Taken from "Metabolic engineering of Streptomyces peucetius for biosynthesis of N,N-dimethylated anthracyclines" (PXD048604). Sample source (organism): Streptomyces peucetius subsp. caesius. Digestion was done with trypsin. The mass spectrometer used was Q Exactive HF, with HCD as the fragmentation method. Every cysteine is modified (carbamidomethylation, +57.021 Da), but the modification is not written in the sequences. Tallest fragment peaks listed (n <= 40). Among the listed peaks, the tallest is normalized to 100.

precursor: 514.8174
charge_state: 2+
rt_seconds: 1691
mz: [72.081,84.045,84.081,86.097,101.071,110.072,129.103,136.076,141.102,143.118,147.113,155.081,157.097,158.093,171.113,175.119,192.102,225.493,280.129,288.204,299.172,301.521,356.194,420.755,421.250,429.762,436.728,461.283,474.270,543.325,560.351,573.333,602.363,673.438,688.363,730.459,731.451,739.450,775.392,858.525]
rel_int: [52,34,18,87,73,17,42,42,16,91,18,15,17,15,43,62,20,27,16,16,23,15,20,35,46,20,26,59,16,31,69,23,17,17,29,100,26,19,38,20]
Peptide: GLQGLVASRK
Confidence: confident, 99%
Chemical formula: C44H81N15O13; Error: +6.2 ppm; Matched intensity: 64%; Bond coverage: 6 of 9; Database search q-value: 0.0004; Protein's organism: Streptomyces peucetius; Stretches of unproven order: G1-L2, A7-R9
Fragment assignments:
  72.08 Imm-V
  84.05 Imm-Q-NH3
  84.08 Imm-K-NH3
  86.10 Imm-L/I
  101.07 Imm-Q
  129.10 y1-H2O
  143.12 a2
  147.11 y1
  171.11 b2
  299.17 b3
  356.19 b4
  420.76 y8-H2O++
  421.25 y8-NH3++
  429.76 y8++
  461.28 y4
  543.33 y5-NH3
  560.35 y5
  673.44 y6
  730.46 y7